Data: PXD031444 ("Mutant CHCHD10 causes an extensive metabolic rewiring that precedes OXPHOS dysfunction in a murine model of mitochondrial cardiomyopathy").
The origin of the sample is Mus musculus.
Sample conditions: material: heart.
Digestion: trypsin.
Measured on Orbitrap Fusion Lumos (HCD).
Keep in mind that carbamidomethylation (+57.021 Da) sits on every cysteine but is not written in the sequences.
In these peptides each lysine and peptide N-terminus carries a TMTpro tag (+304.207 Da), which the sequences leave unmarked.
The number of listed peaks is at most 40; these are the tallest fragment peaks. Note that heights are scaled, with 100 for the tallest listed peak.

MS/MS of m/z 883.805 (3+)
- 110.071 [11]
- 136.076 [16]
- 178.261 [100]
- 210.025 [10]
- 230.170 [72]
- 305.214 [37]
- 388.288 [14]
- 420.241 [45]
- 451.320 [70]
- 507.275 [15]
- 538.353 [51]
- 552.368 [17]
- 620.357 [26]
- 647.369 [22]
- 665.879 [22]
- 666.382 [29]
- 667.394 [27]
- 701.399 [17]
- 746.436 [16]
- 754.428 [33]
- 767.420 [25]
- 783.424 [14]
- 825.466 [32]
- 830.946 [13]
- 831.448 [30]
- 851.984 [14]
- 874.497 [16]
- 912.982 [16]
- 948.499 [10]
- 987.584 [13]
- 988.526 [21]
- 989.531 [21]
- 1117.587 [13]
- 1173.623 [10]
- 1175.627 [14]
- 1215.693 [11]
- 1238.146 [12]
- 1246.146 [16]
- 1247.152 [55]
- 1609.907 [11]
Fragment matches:
* 451.320 = y(1)
* 538.353 = y(2)
* 667.394 = y(3)
* 754.428 = y(4)
* 825.466 = y(5)
* 988.526 = y(6)
* 1117.587 = y(7)
* 420.241 = b(1)
* 507.275 = b(2)
* 620.357 = b(3)
* 783.424 = b(4)
* 665.879 = b(6)^2
* 701.399 = b(7)^2
* 831.448 = b(9)^2
* 912.982 = b(10)^2
* 948.499 = b(11)^2
* 136.076 = immonium Y
* 305.214 = tag ion
* 666.382 = b(6)^2 isotope
* 989.531 = y(6) isotope
Putative IDs:
#1 DSLYKDAMQ(+0.98)YASESK - good, 85%
#2 DSLYKDAMQYASESK isolated at M+1 - speculative, 10%
A deamidated peptide is hard to tell from a heavier isotope of the unmodified one.
Chemical formula: C98[13C]21H188N20[15N]6O38S
Share of listed intensity explained: 54%
Observed mass: 2648.393 Da
Order not shown by the fragments: K5-D6